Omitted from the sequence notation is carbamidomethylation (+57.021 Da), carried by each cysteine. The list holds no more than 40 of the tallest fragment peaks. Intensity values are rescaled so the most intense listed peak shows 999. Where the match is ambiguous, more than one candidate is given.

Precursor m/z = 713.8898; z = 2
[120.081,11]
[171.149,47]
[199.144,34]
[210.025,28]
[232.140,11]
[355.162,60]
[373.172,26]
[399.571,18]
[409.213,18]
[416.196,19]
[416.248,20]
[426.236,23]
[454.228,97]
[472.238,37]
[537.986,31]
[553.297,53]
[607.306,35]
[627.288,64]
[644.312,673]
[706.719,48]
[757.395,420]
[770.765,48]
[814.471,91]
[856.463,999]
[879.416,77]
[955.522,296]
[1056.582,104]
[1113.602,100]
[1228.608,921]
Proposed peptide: VVDGTVVLPWEGR (99%)
Molecular formula: C65H103N17O19
Mass error: +2.4 ppm
Bond coverage: 8 of 12
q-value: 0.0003
Source protein: Levan fructotransferase (CMN_00371, A0AAI8ZFK5)
Position in protein: 386-398
Observed mass: 1425.765 Da
Residues the ladder does not order: P9-E11, G12-R13
Ion assignments: 856.46 [y7]; 1228.61 [y11]; 644.31 [y5]; 757.40 [y6]; 955.52 [y8]; 1056.58 [y9]; 1113.60 [y10]; 454.23 [b5-H2O]; 627.29 [y5-NH3]; 553.30 [b6-H2O]; 171.15 [a2]; 472.24 [b5]; 199.14 [b2]; 373.17 [int(VDGT)]; 232.14 [y2]

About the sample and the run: Taxon: Clavibacter nebraskensis NCPPB 2581. Proteins were proteolysed with trypsin. Mass spectrometer: Q Exactive.